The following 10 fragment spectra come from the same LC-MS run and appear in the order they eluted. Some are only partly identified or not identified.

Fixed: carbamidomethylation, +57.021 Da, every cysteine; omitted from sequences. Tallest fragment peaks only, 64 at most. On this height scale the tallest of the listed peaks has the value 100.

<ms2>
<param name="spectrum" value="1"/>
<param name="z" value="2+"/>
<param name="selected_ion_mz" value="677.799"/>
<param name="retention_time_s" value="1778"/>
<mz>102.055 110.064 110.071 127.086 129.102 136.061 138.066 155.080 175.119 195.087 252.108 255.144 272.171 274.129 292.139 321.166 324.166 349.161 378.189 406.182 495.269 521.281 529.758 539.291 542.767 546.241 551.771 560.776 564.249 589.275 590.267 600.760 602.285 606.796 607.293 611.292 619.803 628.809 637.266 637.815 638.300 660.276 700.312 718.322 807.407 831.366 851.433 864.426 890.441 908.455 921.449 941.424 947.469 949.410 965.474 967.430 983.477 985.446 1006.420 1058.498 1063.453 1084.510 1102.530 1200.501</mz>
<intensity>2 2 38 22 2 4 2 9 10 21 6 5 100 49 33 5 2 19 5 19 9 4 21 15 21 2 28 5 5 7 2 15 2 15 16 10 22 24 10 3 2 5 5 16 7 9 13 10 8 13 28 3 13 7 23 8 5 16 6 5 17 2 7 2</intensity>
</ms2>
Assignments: 110.071 Imm-H; 127.086 a2; 155.080 b2; 175.119 y1; 195.087 internal-HG; 252.108 internal-HGG; 255.144 y2-17; 272.171 y2; 274.129 b3-18; 292.139 b3; 321.166 a4; 349.161 b4; 378.189 a5; 406.182 b5; 539.291 y5-98; 551.771 y11-98(2+); 590.267 b7; 600.760 y11(2+); 628.809 prec-98(2+); 637.266 y5; 700.312 b8-18; 718.322 b8; 851.433 y8-98; 908.455 y9-98; 949.410 y8; 965.474 y10-98; 985.446 b11-98; 1063.453 y10; 1102.530 y11-98; 1200.501 y11
Candidate peptides:
1. GPHGGPSQPTS[+79.9663]PR [fairly high, 95%]
Elemental formula: C53H84N19O21P

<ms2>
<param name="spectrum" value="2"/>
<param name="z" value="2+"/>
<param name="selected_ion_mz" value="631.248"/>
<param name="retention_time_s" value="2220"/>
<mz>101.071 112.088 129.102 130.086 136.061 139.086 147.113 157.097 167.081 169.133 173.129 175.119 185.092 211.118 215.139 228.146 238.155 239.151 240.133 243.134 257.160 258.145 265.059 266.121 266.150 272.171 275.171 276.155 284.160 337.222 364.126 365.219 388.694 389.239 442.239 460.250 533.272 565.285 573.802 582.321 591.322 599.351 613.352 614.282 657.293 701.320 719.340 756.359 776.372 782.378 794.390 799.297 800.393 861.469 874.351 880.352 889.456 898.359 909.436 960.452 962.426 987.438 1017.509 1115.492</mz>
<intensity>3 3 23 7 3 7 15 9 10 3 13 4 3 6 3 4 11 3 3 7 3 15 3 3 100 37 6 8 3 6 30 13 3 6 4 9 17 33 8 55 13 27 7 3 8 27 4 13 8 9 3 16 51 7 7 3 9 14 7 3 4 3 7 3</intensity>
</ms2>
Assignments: 112.088 Imm-R-17; 167.081 b2-98; 175.119 y1; 265.059 b2; 266.150 b3-98; 272.171 y2; 364.126 b3; 365.219 b4-98; 442.239 y4-98; 701.320 y7-98; 799.297 y7; 800.393 y8-98; 880.352 y8-18; 898.359 y8
Candidate peptides:
1. S[+79.9663]PVVSGDTS[+79.9663]PR [medium, 80%]
2. S[+79.9663]PVVS[+79.9663]GDTSPR [very low, 20%]
These differ only in where the modification sits.

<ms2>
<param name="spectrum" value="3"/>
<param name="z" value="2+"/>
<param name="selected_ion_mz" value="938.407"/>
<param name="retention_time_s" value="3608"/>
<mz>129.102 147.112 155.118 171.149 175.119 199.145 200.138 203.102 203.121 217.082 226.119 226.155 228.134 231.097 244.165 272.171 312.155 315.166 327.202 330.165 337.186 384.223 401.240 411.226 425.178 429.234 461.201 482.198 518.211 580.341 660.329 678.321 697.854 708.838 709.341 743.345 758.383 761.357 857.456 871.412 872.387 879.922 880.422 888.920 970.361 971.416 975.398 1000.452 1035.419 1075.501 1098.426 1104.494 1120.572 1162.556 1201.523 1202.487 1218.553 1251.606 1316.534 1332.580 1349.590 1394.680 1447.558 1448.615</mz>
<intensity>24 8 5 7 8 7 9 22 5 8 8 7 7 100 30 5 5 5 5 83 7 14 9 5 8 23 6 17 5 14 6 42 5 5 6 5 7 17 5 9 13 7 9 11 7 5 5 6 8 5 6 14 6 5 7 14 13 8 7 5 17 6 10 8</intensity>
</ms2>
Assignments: 129.102 y1-18; 147.112 y1; 171.149 internal-VV-28; 199.145 internal-VV; 203.102 a2; 226.155 y2-18; 231.097 b2; 244.165 y2; 312.155 b3-18; 327.202 y3-98; 330.165 b3; 384.223 y4-98; 401.240 a4; 411.226 b4-18; 425.178 y3; 429.234 b4; 482.198 y4; 580.341 y6-98; 678.321 y6; 743.345 b7-18; 872.387 b8-17; 970.361 y8-17; 1098.426 y9-17; 1202.487 y10; 1218.553 y11-98; 1316.534 y11; 1349.590 y12-98; 1447.558 y12
Candidate peptides:
1. TEVVMNSQQT[+79.9663]PVGT[+79.9663]PK [fairly high, 85%]
Elemental formula: C72H124N20O32P2S

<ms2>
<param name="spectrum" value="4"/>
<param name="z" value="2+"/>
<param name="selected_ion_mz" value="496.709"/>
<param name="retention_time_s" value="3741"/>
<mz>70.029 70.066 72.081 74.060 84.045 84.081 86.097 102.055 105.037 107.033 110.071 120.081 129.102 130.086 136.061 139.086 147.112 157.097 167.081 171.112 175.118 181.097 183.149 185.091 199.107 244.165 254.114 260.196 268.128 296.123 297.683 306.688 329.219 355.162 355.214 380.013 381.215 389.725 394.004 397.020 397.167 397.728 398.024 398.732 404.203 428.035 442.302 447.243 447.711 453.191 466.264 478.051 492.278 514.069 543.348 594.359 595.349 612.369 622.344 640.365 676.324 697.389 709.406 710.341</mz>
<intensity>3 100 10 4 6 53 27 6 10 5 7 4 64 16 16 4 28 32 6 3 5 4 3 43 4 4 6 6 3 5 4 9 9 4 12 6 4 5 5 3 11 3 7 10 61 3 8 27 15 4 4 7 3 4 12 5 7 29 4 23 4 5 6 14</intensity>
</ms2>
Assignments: 70.066 Imm-P; 74.060 Imm-T; 84.081 Imm-K-17; 86.097 Imm-L/I; 129.102 y1-18; 130.086 y1-17; 147.112 y1; 157.097 a2; 167.081 b2-18; 185.091 b2; 254.114 b3-98; 260.196 y2; 329.219 y3-98; 355.162 b4-98; 404.203 y7-98(2+); 442.302 y4-98; 453.191 y7(2+); 543.348 y5-98; 710.341 y6-98
Candidate peptides:
1. SPS[+79.9663]TIS[+79.9663]LK [fairly high, 90%]
Elemental formula: C36H67N9O19P2

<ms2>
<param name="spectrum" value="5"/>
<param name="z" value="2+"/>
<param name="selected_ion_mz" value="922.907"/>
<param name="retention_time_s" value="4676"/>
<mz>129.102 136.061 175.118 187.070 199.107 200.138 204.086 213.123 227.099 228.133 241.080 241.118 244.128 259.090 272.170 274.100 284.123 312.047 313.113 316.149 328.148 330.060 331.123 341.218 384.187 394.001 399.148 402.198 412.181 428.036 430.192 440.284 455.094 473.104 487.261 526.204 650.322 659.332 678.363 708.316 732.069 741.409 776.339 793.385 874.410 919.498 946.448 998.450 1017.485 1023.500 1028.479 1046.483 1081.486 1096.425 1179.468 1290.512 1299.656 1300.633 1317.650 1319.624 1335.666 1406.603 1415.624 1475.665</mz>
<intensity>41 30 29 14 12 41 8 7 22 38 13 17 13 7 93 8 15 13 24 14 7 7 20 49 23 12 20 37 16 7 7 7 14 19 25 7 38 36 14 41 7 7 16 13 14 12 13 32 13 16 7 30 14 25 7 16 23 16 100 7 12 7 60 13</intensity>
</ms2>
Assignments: 175.118 y1; 187.070 b2; 244.128 internal-SGV; 272.170 y2; 274.100 b3; 284.123 internal-PGE; 313.113 b4-18; 331.123 b4; 399.148 internal-PGED; 402.198 a5; 412.181 b5-18; 430.192 b5; 526.204 y4; 659.332 y13-98(2+); 678.363 y6-98; 708.316 y13(2+); 776.339 y6; 919.498 y9-98; 946.448 y8; 1017.485 y9; 1317.650 y13-98; 1319.624 b14; 1415.624 y13; 1475.665 b16-98
Candidate peptides:
1. GESGVPGEDAGLHLSS[+79.9663]PR [fairly high, 85%]
Elemental formula: C73H118N23O31P

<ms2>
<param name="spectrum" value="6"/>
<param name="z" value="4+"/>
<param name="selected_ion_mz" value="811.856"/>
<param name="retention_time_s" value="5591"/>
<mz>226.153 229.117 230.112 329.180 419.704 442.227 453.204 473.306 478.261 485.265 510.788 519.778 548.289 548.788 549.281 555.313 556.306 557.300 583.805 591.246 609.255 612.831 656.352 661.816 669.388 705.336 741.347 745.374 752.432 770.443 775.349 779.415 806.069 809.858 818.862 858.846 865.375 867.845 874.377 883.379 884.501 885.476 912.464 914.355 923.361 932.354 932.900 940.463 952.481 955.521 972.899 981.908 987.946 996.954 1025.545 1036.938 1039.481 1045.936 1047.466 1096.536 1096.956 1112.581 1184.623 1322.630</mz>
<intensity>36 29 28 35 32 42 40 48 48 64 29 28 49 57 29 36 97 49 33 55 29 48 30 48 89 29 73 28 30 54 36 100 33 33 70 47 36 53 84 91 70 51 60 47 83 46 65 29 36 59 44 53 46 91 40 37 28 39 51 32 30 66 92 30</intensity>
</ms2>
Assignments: 230.112 internal-ATG; 329.180 b3; 453.204 y3; 478.261 b10(2+); 485.265 b5; 519.778 b11-18(2+); 548.289 b12-18(2+); 548.788 b12-17(2+); 556.306 b6; 557.300 b12(2+); 583.805 b13-18(2+); 609.255 y5-98; 669.388 b7; 752.432 b8-18; 770.443 b8; 867.845 y16-98(2+); 884.501 b9; 932.354 y8-98; 955.521 b10; 981.908 y18-98(2+); 1045.936 y20-98(2+); 1184.623 b13
Candidate peptides:
1. KAEGVALTNATGAVESTSQAGDRGS[+79.9663]VS[+79.9663]SYDR [very low, 25%]
2. KAEGVALTNATGAVESTSQAGDRGS[+79.9663]VSS[+79.9663]YDR [very low, 20%]
3. KAEGVALTNATGAVES[+79.9663]TSQAGDRGSVS[+79.9663]SYDR [very low, 5%]
4. KAEGVALTNATGAVESTS[+79.9663]QAGDRGSVS[+79.9663]SYDR [very low, 5%]
These differ only in where the modification sits.

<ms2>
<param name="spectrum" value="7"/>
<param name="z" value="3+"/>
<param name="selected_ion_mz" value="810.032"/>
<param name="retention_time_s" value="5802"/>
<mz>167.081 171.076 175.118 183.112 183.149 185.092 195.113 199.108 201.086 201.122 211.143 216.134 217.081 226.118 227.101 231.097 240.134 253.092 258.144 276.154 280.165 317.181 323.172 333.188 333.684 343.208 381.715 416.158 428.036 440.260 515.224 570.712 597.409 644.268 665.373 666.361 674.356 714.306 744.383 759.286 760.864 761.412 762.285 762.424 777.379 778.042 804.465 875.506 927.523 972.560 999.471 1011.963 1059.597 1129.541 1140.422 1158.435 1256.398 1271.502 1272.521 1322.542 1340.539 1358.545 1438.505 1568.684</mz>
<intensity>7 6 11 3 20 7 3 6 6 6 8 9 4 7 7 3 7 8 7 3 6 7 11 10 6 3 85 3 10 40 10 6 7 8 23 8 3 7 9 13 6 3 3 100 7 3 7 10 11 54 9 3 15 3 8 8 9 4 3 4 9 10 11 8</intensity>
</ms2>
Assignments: 167.081 internal-SP-18; 175.118 y1; 183.112 internal-LS-18; 183.149 internal-PL-28; 185.092 internal-SP; 195.113 internal-PP; 201.122 internal-LS; 211.143 internal-PL; 226.118 internal-PQ; 240.134 internal-GLS-18; 253.092 b2; 258.144 internal-GLS; 323.172 internal-PPQ; 333.188 y6(2+); 343.208 y3; 381.715 y7(2+); 416.158 b3; 440.260 y4; 515.224 b4; 644.268 b5; 665.373 y6; 759.286 b6; 762.424 y7; 777.379 prec-98(3+); 875.506 y8; 972.560 y9; 1059.597 y10; 1158.435 b11-98; 1256.398 b11; 1271.502 b12-98; 1358.545 b13-98; 1438.505 b13-18; 1568.684 b15-98
Candidate peptides:
1. HDYVEDSS[+79.9663]EGGLSPLPPQPPAR [low, 55%]
2. HDYVEDS[+79.9663]SEGGLSPLPPQPPAR [low, 40%]
These differ only in where the modification sits.

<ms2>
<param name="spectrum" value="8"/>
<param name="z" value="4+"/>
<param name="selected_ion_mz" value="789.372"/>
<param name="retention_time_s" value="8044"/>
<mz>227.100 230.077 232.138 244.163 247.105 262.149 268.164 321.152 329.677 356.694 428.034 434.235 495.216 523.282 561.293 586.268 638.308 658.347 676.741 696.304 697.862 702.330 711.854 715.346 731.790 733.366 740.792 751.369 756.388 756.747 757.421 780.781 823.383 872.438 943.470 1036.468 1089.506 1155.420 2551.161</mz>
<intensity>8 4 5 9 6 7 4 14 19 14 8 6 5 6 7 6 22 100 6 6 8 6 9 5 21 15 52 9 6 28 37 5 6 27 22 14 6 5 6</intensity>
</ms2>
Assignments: 227.100 internal-PE; 262.149 y2; 268.164 internal-PGL; 329.677 y6(2+); 523.282 internal-PGPSLA; 561.293 y5; 658.347 y6; 696.304 b13-98(2+); 697.862 y14(2+); 733.366 b7-18; 751.369 b7; 757.421 y7; 872.438 y8; 943.470 y9; 1036.468 b10-98
Candidate peptides:
1. ENGHVTISES[+79.9663]PEELGTPGPSLADVPGLESR [medium, 65%]
2. ENGHVTIS[+79.9663]ESPEELGTPGPSLADVPGLESR [very low, 20%]
These differ only in where the modification sits.

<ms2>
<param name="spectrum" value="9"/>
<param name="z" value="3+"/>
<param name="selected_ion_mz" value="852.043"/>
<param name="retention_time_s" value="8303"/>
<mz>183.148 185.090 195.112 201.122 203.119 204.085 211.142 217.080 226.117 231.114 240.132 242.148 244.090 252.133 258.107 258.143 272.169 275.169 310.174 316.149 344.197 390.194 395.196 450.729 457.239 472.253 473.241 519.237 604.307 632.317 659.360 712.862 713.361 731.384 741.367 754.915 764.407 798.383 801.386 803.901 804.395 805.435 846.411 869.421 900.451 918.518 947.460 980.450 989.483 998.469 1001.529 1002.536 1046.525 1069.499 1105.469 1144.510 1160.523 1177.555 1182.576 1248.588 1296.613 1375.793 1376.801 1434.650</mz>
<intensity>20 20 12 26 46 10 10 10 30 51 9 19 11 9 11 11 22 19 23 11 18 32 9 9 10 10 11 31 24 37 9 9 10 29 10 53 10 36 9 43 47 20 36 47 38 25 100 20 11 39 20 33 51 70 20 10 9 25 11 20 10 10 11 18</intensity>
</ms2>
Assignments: 258.107 internal-EAG; 310.174 y2; 457.239 y3; 604.307 y4; 741.367 y5; 798.383 y6; 869.421 y7; 980.450 y8-18; 998.469 y8; 1069.499 y9; 1182.576 y10; 1296.613 y11
Candidate peptides:
1. GIGGMKPS[+79.9663]M[+15.9949]SDTNLAEAGHFFYK [very low, 30%]
2. GIGGM[+15.9949]KPS[+79.9663]MSDTNLAEAGHFFYK [very low, 25%]
3. GIGGMKPSM[+15.9949]S[+79.9663]DTNLAEAGHFFYK [very low, 20%]
4. GIGGMKPSM[+15.9949]SDT[+79.9663]NLAEAGHFFYK [very low, 10%]
These differ only in where the modification sits.

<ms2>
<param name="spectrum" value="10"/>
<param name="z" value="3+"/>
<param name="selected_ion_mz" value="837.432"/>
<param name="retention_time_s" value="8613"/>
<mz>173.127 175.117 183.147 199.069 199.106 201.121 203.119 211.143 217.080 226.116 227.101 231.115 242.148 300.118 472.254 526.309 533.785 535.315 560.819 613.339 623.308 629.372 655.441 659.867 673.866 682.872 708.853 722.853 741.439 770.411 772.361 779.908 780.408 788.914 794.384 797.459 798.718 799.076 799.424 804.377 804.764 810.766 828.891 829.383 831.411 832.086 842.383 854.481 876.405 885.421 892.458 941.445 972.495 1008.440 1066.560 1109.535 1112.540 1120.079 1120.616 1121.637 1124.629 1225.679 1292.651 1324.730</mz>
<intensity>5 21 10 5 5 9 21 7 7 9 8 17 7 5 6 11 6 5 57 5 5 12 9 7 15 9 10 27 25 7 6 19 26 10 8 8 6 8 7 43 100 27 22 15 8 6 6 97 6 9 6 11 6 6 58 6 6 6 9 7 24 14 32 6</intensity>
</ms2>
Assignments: 175.117 y1; 199.106 internal-PE-28; 203.119 a2; 226.116 internal-GPA; 227.101 internal-PE; 231.115 b2; 242.148 internal-IQ; 472.254 b4; 526.309 b9(2+); 533.785 y10(2+); 560.819 b10-98(2+); 629.372 y5; 673.866 b12-98(2+); 722.853 b12(2+); 741.439 b6; 779.908 b14-98(2+); 780.408 b14-98(2+) 13C; 797.459 y7; 804.764 prec-98(3+); 828.891 b14(2+); 831.411 prec-18(3+); 854.481 y8; 876.405 y16-18(2+); 885.421 y16(2+); 892.458 b17-98(2+); 941.445 b17(2+); 1066.560 y10; 1292.651 y12
Candidate peptides:
1. MVIQLRPGRS[+79.9663]PEPDGPAPPFLR [fairly high, 90%]
Elemental formula: C109H177N32O32PS

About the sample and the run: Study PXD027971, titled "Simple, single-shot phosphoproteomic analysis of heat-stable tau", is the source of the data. Species listed for the study: Macaca mulatta and Rattus norvegicus. The study develops an antibody-free, single-shot LC-MS/MS method to profile phosphorylation across the whole heat-stable tau protein, first in young versus aged rat frontal cortex and then in rhesus macaque prefrontal cortex. Macaques of different ages, young (<18 years) and aged (>18 years), including an aged animal with known low tau phosphorylation, were analysed. Each sample was run as total lysate and after TiO2 phosphopeptide enrichment, using either DTT or TCEP reduction. Sample details: material: dorsolateral prefrontal cortex; time: 25.3 years of age; age group: aged; extract: heat-stable fraction, TiO2 phosphopeptide enrichment. Enzymatic digestion was performed using trypsin. Source instrument: Q Exactive.